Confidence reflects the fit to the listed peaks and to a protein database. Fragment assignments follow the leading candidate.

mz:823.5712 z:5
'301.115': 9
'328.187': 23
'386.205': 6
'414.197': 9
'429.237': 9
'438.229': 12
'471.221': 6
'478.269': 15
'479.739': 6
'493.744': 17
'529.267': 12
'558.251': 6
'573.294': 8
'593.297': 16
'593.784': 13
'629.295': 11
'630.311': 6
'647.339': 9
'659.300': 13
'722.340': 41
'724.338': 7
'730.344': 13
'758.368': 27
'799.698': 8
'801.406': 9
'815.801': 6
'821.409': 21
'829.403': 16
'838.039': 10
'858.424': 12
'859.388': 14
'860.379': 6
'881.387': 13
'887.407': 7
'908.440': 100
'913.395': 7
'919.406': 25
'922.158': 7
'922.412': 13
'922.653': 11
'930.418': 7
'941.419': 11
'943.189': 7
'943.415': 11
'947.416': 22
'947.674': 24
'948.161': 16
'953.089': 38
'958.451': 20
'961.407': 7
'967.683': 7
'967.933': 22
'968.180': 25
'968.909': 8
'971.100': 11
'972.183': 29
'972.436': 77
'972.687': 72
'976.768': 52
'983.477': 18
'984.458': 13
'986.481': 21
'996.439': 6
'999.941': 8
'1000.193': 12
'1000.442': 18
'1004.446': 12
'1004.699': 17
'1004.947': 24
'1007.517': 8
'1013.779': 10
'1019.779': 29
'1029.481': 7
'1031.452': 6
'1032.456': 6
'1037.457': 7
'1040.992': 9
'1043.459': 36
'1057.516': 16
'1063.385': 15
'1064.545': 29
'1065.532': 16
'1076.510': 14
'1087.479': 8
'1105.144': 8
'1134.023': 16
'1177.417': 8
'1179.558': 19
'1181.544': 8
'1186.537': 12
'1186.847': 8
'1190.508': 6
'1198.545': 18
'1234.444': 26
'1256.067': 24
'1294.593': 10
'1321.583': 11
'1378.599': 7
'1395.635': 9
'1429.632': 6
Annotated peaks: {"328.187": "b3", "386.205": "internal KEQ", "429.237": "b4", "478.269": "y4", "493.744": "b9^2", "529.267": "b10^2", "593.297": "y5", "593.784": "b11^2", "722.340": "y6", "801.406": "b7", "821.409": "y7", "858.424": "b8", "881.387": "y24^3", "908.440": "y8", "919.406": "y25^3", "953.089": "y26^3", "976.768": "y27^3", "983.477": "y18^2", "986.481": "b9", "1007.517": "y9", "1019.779": "y28^3", "1040.992": "y19^2", "1043.459": "y29^3", "1057.516": "b10", "1076.510": "y20^2", "1105.144": "y31^3", "1134.023": "y21^2", "1179.558": "y11", "1198.545": "y22^2", "1256.067": "y23^2", "1294.593": "y12", "1321.583": "y24^2", "1378.599": "y25^2", "1395.635": "y13"}
Possible peptides:
- VEVTKDEGQAEATNMDEDADGKKEQTDDGVSVEDTVMK (prob. 99%)
Monoisotopic mass: 4112.8162 Da
Matched intensity: 43%
Backbone bonds with an ion: 25 of 37
Measured neutral mass: 4112.820 Da
Order not shown by the fragments: V1-V3, K5-E7, G21-Q25, D28-G29, T35-K38

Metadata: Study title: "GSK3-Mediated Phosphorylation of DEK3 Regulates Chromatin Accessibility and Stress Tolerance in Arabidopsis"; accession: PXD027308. The sample analysed here came from Arabidopsis thaliana. Digestion was done with trypsin. These are HCD spectra acquired on Q Exactive.